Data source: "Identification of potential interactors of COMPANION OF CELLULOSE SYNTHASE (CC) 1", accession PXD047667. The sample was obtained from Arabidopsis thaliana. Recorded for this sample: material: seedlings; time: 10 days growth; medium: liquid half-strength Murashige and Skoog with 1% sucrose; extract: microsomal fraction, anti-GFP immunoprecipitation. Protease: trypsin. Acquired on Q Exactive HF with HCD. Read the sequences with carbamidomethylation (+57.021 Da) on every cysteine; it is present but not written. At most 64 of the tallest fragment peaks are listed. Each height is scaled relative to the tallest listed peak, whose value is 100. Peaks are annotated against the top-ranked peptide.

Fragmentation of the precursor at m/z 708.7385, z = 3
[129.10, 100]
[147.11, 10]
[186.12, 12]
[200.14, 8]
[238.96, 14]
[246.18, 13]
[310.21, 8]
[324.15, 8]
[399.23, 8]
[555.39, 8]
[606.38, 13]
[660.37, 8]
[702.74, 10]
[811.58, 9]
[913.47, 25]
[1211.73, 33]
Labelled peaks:
mz,ion
147.11,y1
246.18,y2
555.39,y5
811.58,y7
1211.73,y11
200.14,b2
399.23,b4
913.47,b9
129.10,y1-H2O
702.74,prec-H2O+++
186.12,internal-GK
310.21,internal-PIV
ID: KAQAEAEGKPSESKKPIVVK, probable, 90%
Mods: none; Error: -0.6 ppm; Explained intensity: 85%; Bond coverage: 7 of 19